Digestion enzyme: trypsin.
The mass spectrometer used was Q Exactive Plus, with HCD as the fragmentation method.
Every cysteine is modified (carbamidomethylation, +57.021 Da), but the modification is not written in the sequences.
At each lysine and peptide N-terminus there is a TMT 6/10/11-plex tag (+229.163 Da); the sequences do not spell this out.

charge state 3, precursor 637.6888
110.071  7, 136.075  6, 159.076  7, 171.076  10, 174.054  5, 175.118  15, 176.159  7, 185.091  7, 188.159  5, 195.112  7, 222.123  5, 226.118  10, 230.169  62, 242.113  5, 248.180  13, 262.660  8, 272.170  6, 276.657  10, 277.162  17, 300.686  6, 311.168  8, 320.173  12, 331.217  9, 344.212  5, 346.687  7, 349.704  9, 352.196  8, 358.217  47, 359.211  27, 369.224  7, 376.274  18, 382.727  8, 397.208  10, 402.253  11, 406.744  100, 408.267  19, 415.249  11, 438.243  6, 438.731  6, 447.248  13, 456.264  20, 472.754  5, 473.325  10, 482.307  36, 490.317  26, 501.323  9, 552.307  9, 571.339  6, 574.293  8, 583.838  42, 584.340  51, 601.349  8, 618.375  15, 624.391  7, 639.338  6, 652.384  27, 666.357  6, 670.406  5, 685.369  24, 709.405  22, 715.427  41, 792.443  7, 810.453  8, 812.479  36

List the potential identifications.
EPPVGTTSTPPQNK
Confidence: firm
Close rivals: -

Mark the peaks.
{"376.274": "y1", "490.317": "y2", "618.375": "y3", "715.427": "y4", "358.217": "y4^2", "812.479": "y5", "406.744": "y5^2", "359.211": "b1", "456.264": "b2", "652.384": "b4", "709.405": "b5", "810.453": "b6", "601.349": "y3-NH3", "349.704": "y4-NH3^2", "792.443": "b6-H2O", "331.217": "a1", "624.391": "a4", "159.076": "internal-GT", "195.112": "internal-PP", "226.118": "internal-PQ", "230.169": "tag ion"}

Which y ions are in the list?
y1, y2, y3, y4 and y5.

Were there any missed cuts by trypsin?
There are none.

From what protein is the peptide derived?
Transcriptional regulator Kaiso (Zbtb33, Q8BN78), residues 622 to 635.